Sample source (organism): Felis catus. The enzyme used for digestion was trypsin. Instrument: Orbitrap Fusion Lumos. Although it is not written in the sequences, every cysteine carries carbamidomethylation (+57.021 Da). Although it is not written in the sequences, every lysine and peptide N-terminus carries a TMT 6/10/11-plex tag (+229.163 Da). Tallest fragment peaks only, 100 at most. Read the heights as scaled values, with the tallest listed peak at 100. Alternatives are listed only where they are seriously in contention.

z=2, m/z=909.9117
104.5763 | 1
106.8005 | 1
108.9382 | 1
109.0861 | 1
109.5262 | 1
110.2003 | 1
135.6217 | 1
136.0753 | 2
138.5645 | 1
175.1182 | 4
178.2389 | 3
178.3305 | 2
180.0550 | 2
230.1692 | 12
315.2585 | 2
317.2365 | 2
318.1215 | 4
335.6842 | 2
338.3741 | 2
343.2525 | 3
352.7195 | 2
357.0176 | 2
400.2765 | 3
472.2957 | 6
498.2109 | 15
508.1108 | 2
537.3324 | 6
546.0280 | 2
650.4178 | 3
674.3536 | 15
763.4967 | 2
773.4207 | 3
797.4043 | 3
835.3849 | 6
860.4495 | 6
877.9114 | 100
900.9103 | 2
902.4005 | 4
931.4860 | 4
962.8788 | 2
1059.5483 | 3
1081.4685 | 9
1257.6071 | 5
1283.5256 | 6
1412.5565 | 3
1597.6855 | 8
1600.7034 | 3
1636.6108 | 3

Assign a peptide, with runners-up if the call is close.
LESDVSAQM(+15.99)DYCR, 0.99

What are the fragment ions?
877.91 → prec-CH4SO++
674.35 → b(4)
498.21 → y(3)
230.17 → intact tag
1081.47 → y(9)-CH4SO
1283.53 → y(11)-CH4SO
860.45 → b(6)
472.30 → b(2)
1257.61 → b(10)-CH4SO
318.12 → y(2)-NH3
175.12 → y(1)
931.49 → b(7)
773.42 → b(5)
343.25 → b(1)
1059.55 → b(8)
136.08 → imm. Y
900.91 → prec-H2O++
315.26 → a(1)

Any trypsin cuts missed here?
None.

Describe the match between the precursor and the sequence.
m/z calculated: 909.9136. Resulting error: -2.1 ppm.